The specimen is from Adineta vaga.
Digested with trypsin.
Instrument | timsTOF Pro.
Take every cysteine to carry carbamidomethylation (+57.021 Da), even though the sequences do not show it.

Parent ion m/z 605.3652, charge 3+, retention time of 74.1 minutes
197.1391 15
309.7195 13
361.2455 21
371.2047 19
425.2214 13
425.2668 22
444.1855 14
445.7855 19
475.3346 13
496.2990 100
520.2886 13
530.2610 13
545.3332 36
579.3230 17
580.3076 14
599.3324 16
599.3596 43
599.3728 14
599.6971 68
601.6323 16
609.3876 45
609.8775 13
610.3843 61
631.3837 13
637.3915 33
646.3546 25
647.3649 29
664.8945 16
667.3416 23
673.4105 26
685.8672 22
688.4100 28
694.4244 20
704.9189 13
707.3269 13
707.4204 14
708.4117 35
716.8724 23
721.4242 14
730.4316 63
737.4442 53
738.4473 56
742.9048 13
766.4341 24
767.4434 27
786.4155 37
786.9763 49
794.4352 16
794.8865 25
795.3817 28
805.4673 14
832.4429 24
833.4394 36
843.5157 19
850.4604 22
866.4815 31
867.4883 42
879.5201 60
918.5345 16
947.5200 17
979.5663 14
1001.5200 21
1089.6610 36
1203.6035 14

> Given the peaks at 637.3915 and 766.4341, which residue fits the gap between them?
With a residue mass of 129.0426, glutamate (E) matches the gap of 129.0426.

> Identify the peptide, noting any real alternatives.
QLINQKPILEYLLTK
Estimated confidence: 99%

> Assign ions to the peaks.
361.2455 -> y3, 371.2047 -> NQK internal, 545.3332 -> y9^2, 579.3230 -> b5-H2O, 580.3076 -> b5-NH3, 599.3596 -> p-H2O^3, 599.6971 -> p-H2O^3 iso1, 637.3915 -> y5, 664.8945 -> y11-NH3^2, 673.4105 -> y11^2, 707.4204 -> b6-H2O, 708.4117 -> b6-NH3, 721.4242 -> y12-H2O^2, 730.4316 -> y12^2, 766.4341 -> y6, 786.9763 -> y13^2, 843.5157 -> y14^2, 879.5201 -> y7, 918.5345 -> b8-NH3, 1089.6610 -> y9
Another precursor seems to contribute: KLFEQWLEQIALHR [z=3] - 496.2990 -> y4, 609.3876 -> y5, 646.3546 -> b5, 737.4442 -> y6, 832.4429 -> b6, 866.4815 -> y7, 979.5663 -> y8